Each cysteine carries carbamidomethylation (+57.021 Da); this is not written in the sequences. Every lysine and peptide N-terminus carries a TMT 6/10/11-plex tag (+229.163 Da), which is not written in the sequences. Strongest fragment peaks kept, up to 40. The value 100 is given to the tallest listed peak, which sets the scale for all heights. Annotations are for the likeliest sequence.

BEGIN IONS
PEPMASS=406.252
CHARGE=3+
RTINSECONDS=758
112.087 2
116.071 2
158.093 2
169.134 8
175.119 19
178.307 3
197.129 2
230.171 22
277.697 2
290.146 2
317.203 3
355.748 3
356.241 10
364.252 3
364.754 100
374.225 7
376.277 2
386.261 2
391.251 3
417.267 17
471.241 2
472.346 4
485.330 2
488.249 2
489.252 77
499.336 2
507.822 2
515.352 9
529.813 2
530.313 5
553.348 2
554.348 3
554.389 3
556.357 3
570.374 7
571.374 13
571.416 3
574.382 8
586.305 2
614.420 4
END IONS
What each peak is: 175.119 y1; 364.754 y4++; 317.203 b1; 374.225 b2; 489.252 b3; 586.305 b4; 158.093 y1-NH3; 515.352 y2-NH3; 614.420 y3-NH3; 356.241 y4-NH3++; 471.241 b3-H2O; 169.134 int(PV-CO); 197.129 int(PV); 554.389 int(PVK); 112.087 Imm-R-NH3; 230.171 cleaved tag
Proposed peptide: SGDPVKR - secure
Modified residues: only the fixed ones; Molecular formula: C47[13C]8H95N13[15N]2O15; Matched intensity: 74%; Backbone bonds with an ion: 5 of 6; Neutral mass: 1215.734 Da; Stretches of unproven order: V5-K6

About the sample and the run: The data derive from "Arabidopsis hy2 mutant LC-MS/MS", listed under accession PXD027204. The material is from Arabidopsis thaliana. Conditions of this sample: strain: Col-4; material: seedlings; genotype: wild type; medium: half-strength Murashige and Skoog, 1% sucrose, agar; fraction: 5. The peptides come from proteins digested with trypsin. Spectra were recorded on Orbitrap Fusion Lumos using HCD fragmentation.